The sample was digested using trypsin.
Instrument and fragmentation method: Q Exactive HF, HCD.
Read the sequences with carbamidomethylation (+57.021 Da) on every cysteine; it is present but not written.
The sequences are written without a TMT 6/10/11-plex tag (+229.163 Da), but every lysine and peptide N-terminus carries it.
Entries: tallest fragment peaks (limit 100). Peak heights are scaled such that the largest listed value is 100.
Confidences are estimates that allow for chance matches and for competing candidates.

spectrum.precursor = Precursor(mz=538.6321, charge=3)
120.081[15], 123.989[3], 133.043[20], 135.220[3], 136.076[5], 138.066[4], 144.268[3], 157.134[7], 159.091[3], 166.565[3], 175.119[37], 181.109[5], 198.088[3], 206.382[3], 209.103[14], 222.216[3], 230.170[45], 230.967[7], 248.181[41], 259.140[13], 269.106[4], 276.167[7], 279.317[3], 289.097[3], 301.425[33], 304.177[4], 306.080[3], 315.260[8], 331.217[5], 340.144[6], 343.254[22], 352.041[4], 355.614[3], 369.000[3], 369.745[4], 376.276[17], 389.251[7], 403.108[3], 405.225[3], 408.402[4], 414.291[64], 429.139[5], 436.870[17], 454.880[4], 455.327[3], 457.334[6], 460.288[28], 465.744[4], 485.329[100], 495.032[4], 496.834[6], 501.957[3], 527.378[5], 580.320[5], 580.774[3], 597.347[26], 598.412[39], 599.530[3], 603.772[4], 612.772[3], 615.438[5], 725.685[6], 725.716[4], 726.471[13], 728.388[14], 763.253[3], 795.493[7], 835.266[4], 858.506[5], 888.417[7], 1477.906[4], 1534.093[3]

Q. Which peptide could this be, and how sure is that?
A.
1. IAALQCMHALTR, probability 99%

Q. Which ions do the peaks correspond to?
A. 175.119 y1, 276.167 y2, 389.251 y3, 460.288 y4, 597.347 y5, 728.388 y6, 888.417 y7, 343.254 b1, 414.291 b2, 485.329 b3, 598.412 b4, 726.471 b5, 259.140 y2-NH3, 580.320 y5-NH3, 315.260 a1, 457.334 a3, 181.109 internal-HA-CO, 209.103 internal-HA, 269.106 internal-MH, 289.097 internal-QC, 340.144 internal-MHA, 429.139 internal-CMH, 133.043 imm C(cam), 230.170 cleaved tag

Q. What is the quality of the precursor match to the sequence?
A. The m/z calculates to 538.6321, so the error is 0.0 ppm.

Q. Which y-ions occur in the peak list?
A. y1, y2, y3, y4, y5, y6 and y7.

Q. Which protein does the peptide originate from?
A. MMS19 nucleotide excision repair protein homolog (Mms19, Q9D071), residues 973 to 984.